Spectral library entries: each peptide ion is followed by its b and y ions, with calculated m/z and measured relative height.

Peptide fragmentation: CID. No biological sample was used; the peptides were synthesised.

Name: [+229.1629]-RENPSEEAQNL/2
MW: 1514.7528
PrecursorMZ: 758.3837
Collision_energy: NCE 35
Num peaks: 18
386.271 40 b1
407.224 10 b5 2+
471.746 70 b6 2+
515.314 50 b2
536.267 180 b7 2+
571.786 60 b8 2+
629.357 110 b3
635.815 240 b9 2+
692.836 999 b10 2+
703.326 10 y6
726.410 320 b4
813.442 20 b5
887.411 50 y8
942.484 80 b6
1001.453 20 y9
1071.527 70 b7
1142.564 70 b8
1270.623 60 b9

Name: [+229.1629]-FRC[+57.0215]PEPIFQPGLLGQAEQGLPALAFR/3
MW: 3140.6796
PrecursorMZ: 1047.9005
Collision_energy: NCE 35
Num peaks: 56
322.187 20 y2
393.224 80 y3
394.245 10 y7 2+
460.237 90 b5 2+
506.309 30 y4
508.763 60 b6 2+
533.340 20 b2
551.306 60 y10 2+
565.305 130 b7 2+
577.346 20 y5
638.839 160 b8 2+
674.398 809 y6
702.868 869 b9 2+
751.395 50 b10 2+
779.906 280 b11 2+
787.482 100 y7
836.448 629 b12 2+
844.504 360 y8
869.486 549 y17 2+
892.990 679 b13 2+
919.466 180 b5
921.500 210 b14 2+
933.515 10 y18 2+
972.562 270 y9
985.530 460 b15 2+
1007.049 50 y19 2+
1016.518 30 b6
1021.048 210 b16 2+
1085.569 390 b17 2+
1101.605 340 y10
1112.118 70 y21 2+
1129.603 140 b7
1149.599 380 b18 2+
1172.642 310 y11
1178.109 270 b19 2+
1234.651 999 b20 2+
1276.671 170 b8
1283.178 20 b21 2+
1300.701 80 y12
1305.181 20 y24 2+
1318.696 110 b22 2+
1357.722 549 y13
1375.239 250 b23 2+
1383.231 60 y25 2+
1404.730 539 b9
1410.757 130 b24 2+
1470.806 190 y14
1484.291 100 b25 2+
1558.804 30 b11
1583.890 20 y15
1640.912 50 y16
1671.888 50 b12
1737.965 340 y17
1784.972 50 b13
1841.993 30 b14
1866.023 20 y18

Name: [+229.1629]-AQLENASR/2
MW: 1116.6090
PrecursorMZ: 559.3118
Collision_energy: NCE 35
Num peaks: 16
175.119 188 y1
262.151 47 y2
301.207 282 b1
333.188 71 y3
345.182 35 y6 2+
409.212 12 y7 2+
429.266 552 b2
447.231 776 y4
542.350 576 b3
576.274 176 y5
671.393 999 b4
689.358 282 y6
785.435 423 b5
817.416 341 y7
856.473 423 b6
943.505 435 b7

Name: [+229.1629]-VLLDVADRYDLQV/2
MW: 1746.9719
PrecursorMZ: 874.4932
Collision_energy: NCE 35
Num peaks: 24
329.239 139 b1
442.323 139 b2
490.246 28 y8 2+
539.780 28 y9 2+
555.407 139 b3
556.337 83 b8 2+
637.319 83 y5
653.836 55 y11 2+
670.434 666 b4
695.382 860 b10 2+
751.924 194 b11 2+
769.502 139 b5
793.420 389 y6
815.954 999 b12 2+
840.539 111 b6
908.447 55 y7
955.566 333 b7
979.484 111 y8
1078.553 416 y9
1193.580 194 y10
1306.664 111 y11
1389.758 55 b10
1419.748 166 y12
1502.842 28 b11